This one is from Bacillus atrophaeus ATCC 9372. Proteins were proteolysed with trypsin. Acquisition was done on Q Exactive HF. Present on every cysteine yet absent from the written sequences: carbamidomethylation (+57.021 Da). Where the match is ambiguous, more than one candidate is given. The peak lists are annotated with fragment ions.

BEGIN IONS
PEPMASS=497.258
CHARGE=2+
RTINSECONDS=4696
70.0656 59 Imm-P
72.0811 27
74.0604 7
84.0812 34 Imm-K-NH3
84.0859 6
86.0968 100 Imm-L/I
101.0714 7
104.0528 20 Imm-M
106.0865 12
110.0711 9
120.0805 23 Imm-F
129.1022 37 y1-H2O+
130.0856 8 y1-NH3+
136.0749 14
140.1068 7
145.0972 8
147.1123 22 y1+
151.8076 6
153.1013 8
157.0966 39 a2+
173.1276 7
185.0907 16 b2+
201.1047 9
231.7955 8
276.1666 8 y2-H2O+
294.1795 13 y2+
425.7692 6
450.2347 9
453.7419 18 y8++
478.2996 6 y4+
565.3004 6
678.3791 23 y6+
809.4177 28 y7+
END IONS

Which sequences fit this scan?
SPMAEALFK, probability 99%

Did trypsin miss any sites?
Count: 0.

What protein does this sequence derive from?
Protein-tyrosine-phosphatase (BATR1942_16425, A0ABN3ZE43), residues 14 to 22.

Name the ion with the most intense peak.
m/z 86.0968: Imm-L/I, the immonium ion of leucine or isoleucine.